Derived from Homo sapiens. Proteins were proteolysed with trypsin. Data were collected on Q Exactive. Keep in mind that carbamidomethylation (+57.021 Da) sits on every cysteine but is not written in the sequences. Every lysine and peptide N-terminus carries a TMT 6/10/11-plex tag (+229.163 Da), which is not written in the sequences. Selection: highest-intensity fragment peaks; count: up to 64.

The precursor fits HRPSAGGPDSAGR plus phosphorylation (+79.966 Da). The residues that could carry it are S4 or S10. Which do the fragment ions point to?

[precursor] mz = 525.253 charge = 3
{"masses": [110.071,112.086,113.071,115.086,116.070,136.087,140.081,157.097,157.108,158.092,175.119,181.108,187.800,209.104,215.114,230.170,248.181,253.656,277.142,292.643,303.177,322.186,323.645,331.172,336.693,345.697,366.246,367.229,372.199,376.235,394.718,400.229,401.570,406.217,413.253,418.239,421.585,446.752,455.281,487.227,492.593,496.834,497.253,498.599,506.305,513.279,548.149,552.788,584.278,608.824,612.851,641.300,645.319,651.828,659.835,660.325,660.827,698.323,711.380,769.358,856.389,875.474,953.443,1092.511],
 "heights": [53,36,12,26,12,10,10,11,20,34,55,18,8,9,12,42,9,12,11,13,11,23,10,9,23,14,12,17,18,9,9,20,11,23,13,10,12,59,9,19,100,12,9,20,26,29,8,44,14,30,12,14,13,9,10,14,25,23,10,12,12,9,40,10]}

The evidence from b6(2+) at 418.239, b7(2+) at 446.752 and b9(2+) at 552.788 fits S10 and not S4. The modification is placed on S10, which gives HRPSAGGPDS[Phospho]AGR.

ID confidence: 0.99
Matched peaks: 492.593 precursor-H3PO4(3+), 446.752 b7(2+), 175.119 y1, 110.071 imm(H), 552.788 b9(2+), 230.170 tag ion, 953.443 y11-H3PO4, 112.086 imm(R-NH3), 158.092 y1-NH3, 506.305 b2-NH3, 698.323 y8-H3PO4, 157.108 y1-H2O, 487.227 y5-H3PO4, 372.199 y4-H3PO4, 367.229 b1, 641.300 y7-H3PO4, 584.278 y6-H3PO4, 345.697 b4-NH3(2+), 292.643 y6-H3PO4(2+), 769.358 y9-H3PO4, 215.114 y2-NH3, 253.656 b2-NH3(2+), 856.389 y10-H3PO4, 303.177 y3, 418.239 b6(2+), 875.474 b7-NH3